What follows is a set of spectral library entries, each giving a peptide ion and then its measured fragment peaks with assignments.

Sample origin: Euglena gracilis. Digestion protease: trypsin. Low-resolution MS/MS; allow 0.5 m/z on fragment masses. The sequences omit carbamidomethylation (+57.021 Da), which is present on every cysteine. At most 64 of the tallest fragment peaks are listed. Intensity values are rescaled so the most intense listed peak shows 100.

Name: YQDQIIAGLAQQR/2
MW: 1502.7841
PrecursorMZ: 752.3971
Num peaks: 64
244.06 7
264.10 4 a2
292.10 28 b2
352.16 4
357.15 7
407.13 12 b3
415.88 5
424.15 9
431.21 7 y3
432.21 5
470.22 4
485.22 5
502.24 24 y4
503.25 5 y4 isotope
507.19 4 a4
511.23 4
535.18 39 b4
535.20 5
537.24 4
581.27 4
603.25 4
606.81 4 y11++
620.27 19 a5
621.28 7
631.25 9 b5-NH3
648.27 36 b5
648.28 7
649.27 11
672.35 63 y6
673.36 29 y6 isotope
719.88 5
722.65 4
723.68 4
734.89 4
741.00 5
743.40 87
743.85 4
744.39 32
745.40 13
761.35 5
761.36 9 b6
762.36 10
792.69 4
815.38 4 b7-NH3
827.36 4
832.40 11 b7
847.72 5
856.48 100 y8
857.48 47 y8 isotope
858.38 4
858.49 5
884.22 4
890.64 4
908.71 4
925.78 4
968.35 4
969.57 16 y9
970.58 8 y9 isotope
1098.66 5
1212.68 9 y11
1213.68 14
1214.66 8
1267.64 4
1269.66 4
Match probability: 99%

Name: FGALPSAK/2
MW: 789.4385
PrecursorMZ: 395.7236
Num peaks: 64
136.12 2
137.95 2
165.81 2
211.09 10
256.10 15
258.11 17 b3-H2O
272.14 14
274.31 3
277.11 9
279.04 3
288.14 11 y3-NH3
303.18 2
304.93 11
318.11 15
321.16 19
336.13 2
344.14 10
353.10 7
361.17 13 a4
364.72 12
371.89 2
384.20 8 y4-H2O
400.46 2
402.20 100 y4
404.44 5
428.12 12
432.20 2
446.21 4
466.19 4
469.24 14 b5-NH3
483.24 8
486.73 4
497.24 9 y5-H2O
500.21 14
512.71 13
515.25 7
515.29 7 y5
516.28 7
516.29 13
517.30 13
527.80 2
553.24 4
555.09 12
572.21 8
579.25 33
580.25 6
586.16 2
587.34 10
588.26 3
627.29 13 b7-NH3
643.35 55 y7
643.36 6
643.38 30
644.35 8 b7
644.36 32
646.11 4
647.66 6
666.85 2
687.40 7
715.42 3
1077.01 2
1116.02 2
1269.62 2
1552.61 2
Match probability: 99%

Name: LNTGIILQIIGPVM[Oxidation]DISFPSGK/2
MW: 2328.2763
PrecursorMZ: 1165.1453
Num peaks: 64
386.17 8 b4
388.19 83 y4
389.19 8 y4 isotope
389.19 6
468.29 10
482.25 7 b5-NH3
499.26 33 b5
499.31 6
500.27 9
535.26 14 y5
595.32 11 b6-NH3
612.35 39 b6
613.36 9 b6 isotope
622.29 37 y6
623.30 27
708.41 17 b7-NH3
725.44 36 b7
727.43 7
751.48 6
825.51 8 a8
826.52 7
832.78 5
835.49 5 b8-H2O
836.47 8 b8-NH3
853.50 45 b8
854.50 19 b8 isotope
855.51 6
938.62 5 a9
940.17 5
949.55 26 b9-NH3
966.59 65 b9
966.60 8
966.63 8
967.59 50
968.58 9
994.74 6
998.46 7
998.48 7
1001.04 7 y19++
1062.64 5 b10-NH3
1063.65 8
1079.68 57 b10
1079.70 6
1080.68 68
1081.69 16
1107.24 5
1133.15 7
1134.74 5
1136.69 27 b11
1137.70 15 b11 isotope
1157.13 10 precursor-NH3++
1167.15 20
1167.64 14
1167.66 6
1193.59 35 y11
1194.59 28 y11 isotope
1195.57 6
1250.61 100 y12
1251.62 61 y12 isotope
1252.62 10
1363.71 15 y13
1364.69 10 y13 isotope
1364.72 7
1365.70 10
Match probability: 99%